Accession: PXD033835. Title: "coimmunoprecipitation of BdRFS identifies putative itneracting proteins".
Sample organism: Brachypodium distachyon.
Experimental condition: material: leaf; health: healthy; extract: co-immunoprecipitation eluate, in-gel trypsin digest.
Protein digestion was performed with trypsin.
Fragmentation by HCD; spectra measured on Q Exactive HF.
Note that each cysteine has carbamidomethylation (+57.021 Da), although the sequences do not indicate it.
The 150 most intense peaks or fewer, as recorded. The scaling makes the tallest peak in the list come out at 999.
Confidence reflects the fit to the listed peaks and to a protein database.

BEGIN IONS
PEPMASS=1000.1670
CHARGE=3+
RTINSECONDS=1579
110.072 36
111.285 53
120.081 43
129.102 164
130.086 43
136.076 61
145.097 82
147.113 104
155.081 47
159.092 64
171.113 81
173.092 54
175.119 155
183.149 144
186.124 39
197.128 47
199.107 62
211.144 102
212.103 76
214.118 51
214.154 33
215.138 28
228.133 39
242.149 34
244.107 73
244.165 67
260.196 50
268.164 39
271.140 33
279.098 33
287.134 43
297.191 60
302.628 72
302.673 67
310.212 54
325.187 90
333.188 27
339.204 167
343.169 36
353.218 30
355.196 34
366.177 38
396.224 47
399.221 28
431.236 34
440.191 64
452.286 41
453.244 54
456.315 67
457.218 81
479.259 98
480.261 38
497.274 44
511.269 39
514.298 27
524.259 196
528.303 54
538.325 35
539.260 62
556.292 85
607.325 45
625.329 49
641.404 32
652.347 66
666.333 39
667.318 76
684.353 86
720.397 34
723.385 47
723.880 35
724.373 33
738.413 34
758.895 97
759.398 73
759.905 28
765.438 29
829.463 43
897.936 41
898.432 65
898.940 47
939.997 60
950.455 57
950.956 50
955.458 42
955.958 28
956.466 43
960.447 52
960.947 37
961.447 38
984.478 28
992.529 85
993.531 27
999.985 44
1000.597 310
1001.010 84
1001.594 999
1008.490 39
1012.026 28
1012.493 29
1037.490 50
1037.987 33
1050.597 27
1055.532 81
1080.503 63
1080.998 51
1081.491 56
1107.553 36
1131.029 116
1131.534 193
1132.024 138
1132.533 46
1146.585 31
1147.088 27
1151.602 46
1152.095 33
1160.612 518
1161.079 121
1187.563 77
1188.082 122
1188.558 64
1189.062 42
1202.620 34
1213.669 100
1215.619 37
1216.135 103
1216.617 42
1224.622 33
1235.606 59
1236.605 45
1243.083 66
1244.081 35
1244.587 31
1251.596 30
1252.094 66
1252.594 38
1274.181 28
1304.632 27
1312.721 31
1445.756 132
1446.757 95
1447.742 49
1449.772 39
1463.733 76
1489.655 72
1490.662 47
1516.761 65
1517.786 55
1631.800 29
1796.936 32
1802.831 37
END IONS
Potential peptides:
- TAGGPLQITSYDYDAPINEYGMLRQPK (very high, 99%)
Modified residues: none; Molecular formula: C133H204N34O43S; Theoretical neutral mass: 2997.4542 Da; Error: +8.3 ppm; Bond coverage: 17 of 26; Source protein: Beta-galactosidase (BRADI_4g07990v3, A0A0Q3L2U5); Residues: 355-381; Species: Brachypodium distachyon; Order taken from the database: T1-A2, P5-L6, S10-Y11, P16-I17, N18-E19, G21-M22, L23-Q25
Annotation:
129.102	y1-H2O
130.086	y1-NH3
136.076	Y immonium
145.097	a2
147.113	y1
155.081	b2-H2O
173.092	b2
212.103	b3-H2O
244.165	y2
268.164	int(GPL)
287.134	b4
325.187	int(PIN)
339.204	int(PLQ)
355.196	y3-NH3
366.177	b5-H2O
396.224	int(GPLQ)
452.286	int(PLQI)
479.259	b6-H2O
480.261	b6-H2O iso1
497.274	b6
607.325	b7-H2O
625.329	b7
641.404	y5
666.333	y11-NH3++
720.397	b8-H2O
723.385	y12++
723.880	y12++ iso1
738.413	b8
758.895	y13++
759.398	y13++ iso1
759.905	y13++ iso2
829.463	y7
897.936	y15++
898.432	y15++ iso1
898.940	y15++ iso2
955.458	y16++
955.958	y16++ iso1
956.466	y16++ iso2
992.529	y8
993.531	y8 iso1
1080.503	y18++
1080.998	y18++ iso1
1081.491	y18++ iso2
1131.029	y19++
1131.534	y19++ iso1
1187.563	y20++
1235.606	y10
1236.605	y10 iso1
1243.083	y21-NH3++
1251.596	y21++
1252.094	y21++ iso1
1252.594	y21++ iso2
1445.756	y12
1446.757	y12 iso1
1631.800	y14